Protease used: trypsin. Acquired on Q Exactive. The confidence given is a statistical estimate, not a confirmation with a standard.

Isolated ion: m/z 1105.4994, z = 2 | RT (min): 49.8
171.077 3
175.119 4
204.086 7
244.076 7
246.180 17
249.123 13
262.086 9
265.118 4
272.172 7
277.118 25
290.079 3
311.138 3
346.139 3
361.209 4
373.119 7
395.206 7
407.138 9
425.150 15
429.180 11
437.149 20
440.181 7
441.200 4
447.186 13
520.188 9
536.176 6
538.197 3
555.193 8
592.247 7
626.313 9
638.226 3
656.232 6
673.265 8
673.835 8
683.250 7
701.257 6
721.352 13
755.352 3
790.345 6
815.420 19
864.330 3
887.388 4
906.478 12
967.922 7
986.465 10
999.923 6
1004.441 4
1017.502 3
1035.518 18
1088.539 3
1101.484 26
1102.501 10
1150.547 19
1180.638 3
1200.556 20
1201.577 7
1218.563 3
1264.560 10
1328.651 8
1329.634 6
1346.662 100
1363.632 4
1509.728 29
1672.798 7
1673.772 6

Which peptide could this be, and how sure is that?
1) FEC[+57.0215]TYYPVDEGKC[+57.0215]TVDVK - 90%

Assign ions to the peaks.
246.18: y2+, 361.21: y3+, 721.35: y6+, 906.48: y8+, 1035.52: y9+, 1150.55: y10+, 1346.66: y12+, 673.84: y12++, 1509.73: y13+, 755.35: y13++, 1672.80: y14+, 277.12: b2+, 437.15: b3+, 538.20: b4+, 701.26: b5+, 864.33: b6+, 1017.50: y9-H2O+, 1328.65: y12-H2O+, 1329.63: y12-NH3+, 520.19: b4-H2O+, 683.25: b5-H2O+, 249.12: a2+, 673.27: a5+, 244.08: int. C[+57.0215]T-H2O, 262.09: int. C[+57.0215]T, 265.12: int. TY, 290.08: int. EC[+57.0215], 407.14: int. C[+57.0215]TY-H2O, 425.15: int. C[+57.0215]TY, 441.20: int. PVDE, 626.31: int. PVDEGK

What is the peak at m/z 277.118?
It is b2+ at m/z 277.118: the first 2 residues (FE), charge 1+.